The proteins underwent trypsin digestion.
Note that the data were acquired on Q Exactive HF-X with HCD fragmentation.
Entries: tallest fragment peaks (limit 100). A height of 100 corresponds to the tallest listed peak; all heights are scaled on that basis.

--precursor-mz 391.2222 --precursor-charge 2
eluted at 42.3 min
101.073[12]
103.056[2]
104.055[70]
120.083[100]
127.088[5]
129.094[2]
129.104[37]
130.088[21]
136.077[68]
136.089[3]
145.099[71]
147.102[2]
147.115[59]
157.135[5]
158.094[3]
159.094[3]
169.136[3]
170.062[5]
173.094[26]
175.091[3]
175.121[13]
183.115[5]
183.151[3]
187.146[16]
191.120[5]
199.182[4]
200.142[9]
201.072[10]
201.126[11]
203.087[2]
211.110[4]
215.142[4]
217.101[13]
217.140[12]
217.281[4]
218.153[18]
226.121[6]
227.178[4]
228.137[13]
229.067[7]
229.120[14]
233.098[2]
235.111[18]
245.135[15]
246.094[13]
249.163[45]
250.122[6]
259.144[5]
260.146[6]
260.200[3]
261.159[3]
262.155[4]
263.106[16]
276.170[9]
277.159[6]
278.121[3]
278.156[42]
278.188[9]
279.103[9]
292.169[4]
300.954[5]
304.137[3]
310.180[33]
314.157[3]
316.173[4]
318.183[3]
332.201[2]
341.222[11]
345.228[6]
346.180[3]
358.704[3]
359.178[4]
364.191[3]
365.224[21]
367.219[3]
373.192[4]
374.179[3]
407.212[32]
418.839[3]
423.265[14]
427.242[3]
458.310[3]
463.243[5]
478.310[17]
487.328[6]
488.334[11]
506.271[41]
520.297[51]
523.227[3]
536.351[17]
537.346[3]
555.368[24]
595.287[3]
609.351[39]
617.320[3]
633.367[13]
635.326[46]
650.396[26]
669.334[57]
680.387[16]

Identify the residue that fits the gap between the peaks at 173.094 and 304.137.
Measured gap 131.043 versus residue mass 131.040: a match to methionine (M).

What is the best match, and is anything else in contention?
TAMLFAK
Reliability: 0.99
Other candidates: -

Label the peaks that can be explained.
imm M 104.055, imm F 120.083, y1-H2O 129.104, y1-NH3 130.088, a2 145.099, y1 147.115, b2 173.094, y2-H2O 200.142, y2-NH3 201.126, y2 218.153, b3 304.137, AML internal 316.173, LFA internal 332.201, y3 365.224, AMLF internal 463.243, y4 478.310, y5 609.351, b6-H2O 617.320, b6 635.326, y6 680.387